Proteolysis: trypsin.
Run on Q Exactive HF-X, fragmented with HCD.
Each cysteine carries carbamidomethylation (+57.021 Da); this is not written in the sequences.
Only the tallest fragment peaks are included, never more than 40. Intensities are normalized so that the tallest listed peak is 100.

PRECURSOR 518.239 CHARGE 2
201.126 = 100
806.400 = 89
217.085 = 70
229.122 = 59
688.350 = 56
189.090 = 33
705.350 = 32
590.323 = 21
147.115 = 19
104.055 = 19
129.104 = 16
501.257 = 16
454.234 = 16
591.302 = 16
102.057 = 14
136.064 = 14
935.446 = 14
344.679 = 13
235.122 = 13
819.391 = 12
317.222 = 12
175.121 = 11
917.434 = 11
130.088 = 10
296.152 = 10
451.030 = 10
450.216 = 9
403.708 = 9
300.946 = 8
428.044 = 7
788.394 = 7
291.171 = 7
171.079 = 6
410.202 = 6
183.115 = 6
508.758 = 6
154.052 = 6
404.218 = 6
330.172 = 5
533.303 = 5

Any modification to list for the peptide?
Nope.

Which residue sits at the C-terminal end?
That is lysine (K).

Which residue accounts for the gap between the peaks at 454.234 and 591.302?
Observed 137.068, residue mass 137.059, matched to histidine (H).

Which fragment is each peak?
147.115 is y1, 291.171 is y3, 454.234 is y4, 591.302 is y5, 296.152 is y5++, 688.350 is y6, 344.679 is y6++, 819.391 is y7, 410.202 is y7++, 217.085 is b2, 129.104 is y1-H2O, 130.088 is y1-NH3, 189.090 is a2, 102.057 is imm. E, 104.055 is imm. M

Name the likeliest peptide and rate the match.
SEMPHYSGK (0.99)

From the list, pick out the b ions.
b2.

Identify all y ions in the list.
y1, y3, y4, y5, y6 and y7.